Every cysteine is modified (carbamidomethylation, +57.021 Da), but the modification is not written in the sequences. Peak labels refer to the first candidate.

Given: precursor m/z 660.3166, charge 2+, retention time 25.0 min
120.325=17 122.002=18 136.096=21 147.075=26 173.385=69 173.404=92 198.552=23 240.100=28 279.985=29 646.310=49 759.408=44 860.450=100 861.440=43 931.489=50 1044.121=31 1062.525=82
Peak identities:
y5: 646.310
y6: 759.408
y7: 860.450
y8: 931.489
y9: 1062.525
b2-H2O: 240.100
Matches: {"EQMATLNEVER": "99%"}
PTMs: none | Chemical formula: C53H90N16O21S | Monoisotopic mass: 1318.6187 Da | Precursor error: -0.1 ppm | Matched intensity: 49% | Bond coverage: 5 of 10 | From protein: Trigger factor (tig, A0A0D8FY46) | Species: Ferrimicrobium acidiphilum | Residues whose order the peaks leave open: E1-Q2, N7-R11

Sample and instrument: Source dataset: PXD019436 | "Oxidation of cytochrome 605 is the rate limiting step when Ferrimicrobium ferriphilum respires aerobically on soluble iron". The material is from Ferrimicrobium acidiphilum DSM 19497. Sample conditions: run type: fraction series; strain: DSM 19497; material: cells; fraction: basic reverse phase fraction 01. The proteins underwent trypsin digestion. Acquired on Orbitrap Fusion with HCD.